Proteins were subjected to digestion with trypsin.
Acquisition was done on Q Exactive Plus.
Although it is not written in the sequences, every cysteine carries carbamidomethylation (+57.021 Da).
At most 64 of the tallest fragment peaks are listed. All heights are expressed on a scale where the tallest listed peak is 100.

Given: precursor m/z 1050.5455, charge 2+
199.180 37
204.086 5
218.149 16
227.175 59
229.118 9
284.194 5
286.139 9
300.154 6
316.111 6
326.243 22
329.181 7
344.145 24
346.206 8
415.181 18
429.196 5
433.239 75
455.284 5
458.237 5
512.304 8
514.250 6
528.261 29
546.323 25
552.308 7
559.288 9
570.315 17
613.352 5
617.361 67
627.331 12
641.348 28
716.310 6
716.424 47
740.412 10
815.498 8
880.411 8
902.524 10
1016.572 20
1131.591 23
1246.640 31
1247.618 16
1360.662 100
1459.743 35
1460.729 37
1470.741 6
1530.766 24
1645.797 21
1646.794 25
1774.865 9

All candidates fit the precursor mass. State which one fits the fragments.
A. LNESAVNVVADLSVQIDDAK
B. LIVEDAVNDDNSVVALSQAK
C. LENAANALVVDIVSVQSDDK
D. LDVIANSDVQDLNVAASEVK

Answer: B

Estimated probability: 0.99
Peak labels:
1360.662 → y13
433.239 → y4
617.361 → y6
227.175 → b2
716.424 → y7
199.180 → a2
1459.743 → y14
1246.640 → y12
641.348 → b6
1646.794 → y16 M+1
546.323 → y5
1530.766 → y15
344.145 → int. VED
1131.591 → y11
326.243 → b3
1645.797 → y16
1016.572 → y10
415.181 → int. VEDA
570.315 → b5
218.149 → y2
740.412 → b7
902.524 → y9
1774.865 → y17
286.139 → int. DAV
229.118 → int. VE
815.498 → y8
346.206 → y3
329.181 → y3-NH3
552.308 → b5-H2O
316.111 → int. EDA
613.352 → a6
455.284 → b4
284.194 → int. VAL